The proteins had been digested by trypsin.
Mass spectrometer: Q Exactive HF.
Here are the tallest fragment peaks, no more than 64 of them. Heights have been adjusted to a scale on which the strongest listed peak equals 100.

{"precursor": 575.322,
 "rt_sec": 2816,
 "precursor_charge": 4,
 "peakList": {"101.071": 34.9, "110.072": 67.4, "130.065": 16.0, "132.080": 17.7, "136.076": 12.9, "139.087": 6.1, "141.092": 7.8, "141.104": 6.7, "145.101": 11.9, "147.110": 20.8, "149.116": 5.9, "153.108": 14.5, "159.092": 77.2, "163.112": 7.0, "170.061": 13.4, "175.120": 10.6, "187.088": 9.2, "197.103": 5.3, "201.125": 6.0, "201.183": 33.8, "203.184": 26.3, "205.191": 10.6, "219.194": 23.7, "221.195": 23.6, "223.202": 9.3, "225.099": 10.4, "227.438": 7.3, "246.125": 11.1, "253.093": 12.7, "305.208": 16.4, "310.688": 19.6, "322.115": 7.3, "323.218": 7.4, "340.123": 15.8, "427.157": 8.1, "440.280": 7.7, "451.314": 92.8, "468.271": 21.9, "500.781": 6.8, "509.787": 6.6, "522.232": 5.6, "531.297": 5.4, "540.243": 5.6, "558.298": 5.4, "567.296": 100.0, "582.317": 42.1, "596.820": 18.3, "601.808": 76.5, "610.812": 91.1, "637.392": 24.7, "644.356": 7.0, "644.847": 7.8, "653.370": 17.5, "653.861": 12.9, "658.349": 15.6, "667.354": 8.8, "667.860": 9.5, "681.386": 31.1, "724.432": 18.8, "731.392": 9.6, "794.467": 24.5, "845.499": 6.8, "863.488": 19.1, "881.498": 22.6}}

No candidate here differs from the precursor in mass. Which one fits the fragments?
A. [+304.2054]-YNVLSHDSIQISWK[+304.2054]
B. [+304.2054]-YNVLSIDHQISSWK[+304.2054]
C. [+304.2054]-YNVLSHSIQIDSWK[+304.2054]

Answer: A

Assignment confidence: 99%
Fragment ions:
101.071  imm. Q
110.072  imm. H
136.076  imm. Y
159.092  imm. W
197.103  internal-SH-CO
201.125  internal-LS
225.099  internal-SH
253.093  internal-HD
310.688  y2-NH3^2
322.115  internal-SHD-H2O
340.123  internal-SHD
427.157  internal-SHDS
440.280  a1
451.314  y1
468.271  b1
500.781  b6-H2O^2
509.787  b6^2
558.298  b7-H2O^2
567.296  b7^2
582.317  b2
601.808  b8-H2O^2
610.812  b8^2
637.392  y2
658.349  b9-H2O^2
667.354  b9^2
667.860  b9^2 13C
681.386  b3
724.432  y3
731.392  b10^2
794.467  b4
863.488  b5-H2O
881.498  b5